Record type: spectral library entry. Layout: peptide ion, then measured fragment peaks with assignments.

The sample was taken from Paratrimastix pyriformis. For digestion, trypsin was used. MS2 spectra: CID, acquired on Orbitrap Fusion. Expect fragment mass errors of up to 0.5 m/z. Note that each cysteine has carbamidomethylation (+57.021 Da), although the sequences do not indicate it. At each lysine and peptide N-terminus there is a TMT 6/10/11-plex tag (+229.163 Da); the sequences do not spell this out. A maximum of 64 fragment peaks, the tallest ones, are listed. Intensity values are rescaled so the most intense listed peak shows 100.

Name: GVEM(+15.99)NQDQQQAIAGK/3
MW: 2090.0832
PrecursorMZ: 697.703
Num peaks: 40
376.3 5 y1
377.3 1 y1 M+1
386.3 1
432.5 2
433.3 45 y2
434.3 12 y2 M+1
486.2 2
504.4 38 y3
505.4 9 y3 M+1
506.3 1
515.3 1 b3
574.4 2
617.3 14 y4
618.3 5 y4 M+1
629.7 2
638.5 5 b9^2
662.2 2
670.6 1
685.0 1
688.5 6 y5
689.5 2 y5 M+1
702.7 3
728.9 2 b11-H2O^2
729.8 3
738.2 100 b11^2
780.7 3
785.6 2 b12-H2O^2
786.3 2
794.8 64 b12^2
816.6 1
821.6 3
830.2 63 b13^2
831.6 5
858.9 6
904.4 2 b6
905.5 1 b6 M+1
1147.6 2 b8
1148.8 2 b8 M+1
1275.7 1 b9
1276.8 2
How sure: very high

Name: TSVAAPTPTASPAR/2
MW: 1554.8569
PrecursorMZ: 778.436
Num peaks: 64
230.3 5
287.3 3
303.3 4 a1
326.2 7 y3-NH3
331.3 13 b1
343.3 4 y3
390.2 4 a2
400.3 7 b2-H2O
418.3 22 b2
430.2 4 y4
487.2 4
489.3 18 a3
499.3 7 b3-H2O
501.3 3 y5
516.5 5
517.3 36 b3
518.2 3 b3 M+1
560.3 4
588.3 71 b4
589.4 4 b4 M+1
631.3 7
659.3 76 b5
660.3 6 b5 M+1
677.1 6
682.2 3
699.4 14 y7
740.2 2
746.4 3
747.3 5
756.4 52 b6
757.5 8 b6 M+1
760.3 7
761.3 2
763.4 9
769.4 51 prec-H2O^2
770.5 4
800.3 2
829.5 3 a7
853.4 6
857.5 20 b7
879.5 4 y9-H2O
880.5 3
897.5 100 y9
898.6 6 y9 M+1
899.3 3
968.5 46 y10
995.4 3
1039.7 74 y11
1055.6 4 b9
1126.7 7 b10
1138.7 17 y12
1195.7 4 b11-H2O
1213.7 15 b11
1225.8 31 y13
1226.9 5 y13 M+1
1326.8 13
1362.7 4
1380.8 4
1381.9 5 b13
1397.8 21
1398.8 23
1399.8 8
1400.8 3
1401.8 9
How sure: very high

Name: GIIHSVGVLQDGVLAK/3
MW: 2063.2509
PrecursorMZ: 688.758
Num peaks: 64
230.1 2
284.2 6
355.2 5
360.3 4
369.2 4 b5^2
375.6 4
376.4 25 y1
400.4 4
410.0 4
418.7 2 b6^2
446.4 16
447.3 76 y2
448.2 6 y2 M+1
482.8 11
496.9 33 b8^2
513.3 4 b3
530.3 3
539.4 4
553.3 25 b9^2
560.4 69 y3
561.8 7
586.7 18 y9^2
615.0 4 y10^2
617.5 36 b10^2
623.8 28
625.1 3
631.3 2
650.4 7 b4
659.4 5 y4
665.9 3
674.9 48 b11^2
677.1 4
703.5 23 b12^2
716.5 24 y5
739.0 21
744.0 4 b13-H2O^2
744.8 2
752.9 100 b13^2
753.8 7
754.5 4
795.4 4
800.8 3
809.5 87 b14^2
811.1 2
817.4 18
818.4 19 b6-H2O
819.6 5 b6-H2O M+1
831.5 22 y6
832.5 3 y6 M+1
836.0 4
836.7 5
845.0 45 b15^2
846.2 3
891.5 11
892.4 9
893.4 5
942.5 4 y7-NH3
959.5 17 y7
960.4 3 y7 M+1
992.7 4 b8
1072.7 6 y8
1105.8 4
1171.7 3 y9
1172.6 4
How sure: very high

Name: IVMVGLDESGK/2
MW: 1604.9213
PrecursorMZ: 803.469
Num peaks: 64
230.2 15
315.3 16 a1
342.3 4
343.3 32 b1
376.4 4 y1
414.3 3 a2
433.3 9 y2
442.4 38 b2
474.3 3
520.3 29 y3
521.2 4 y3 M+1
545.3 7 a3
570.3 3
573.4 63 b3
574.4 4 b3 M+1
631.3 9 y4-H2O
644.4 5 a4
649.3 59 y4
650.3 7 y4 M+1
672.4 61 b4
673.5 8 b4 M+1
724.9 4
729.5 22 b5
754.2 6
764.4 26 y5
773.1 3
782.7 3
786.1 3
792.3 4
794.4 25 prec-H2O^2
842.5 16 b6
857.4 4
877.4 16 y6
893.1 3
916.2 4
918.5 3
934.6 100 y7
936.4 3
957.5 49 b7
958.4 12 b7 M+1
986.4 3
1015.5 4 y8-H2O
1021.9 3
1033.5 40 y8
1034.3 6
1058.6 4 a8
1086.7 16 b8
1087.9 4 b8 M+1
1133.5 5
1164.6 48 y9
1165.6 4 y9 M+1
1173.7 7 b9
1230.7 4 b10
1248.7 4
1263.7 62 y10
1264.5 4 y10 M+1
1265.5 4
1376.8 10
1430.9 3
1447.9 24
1448.9 28
1449.8 7
1450.8 10
1452.0 10
How sure: very high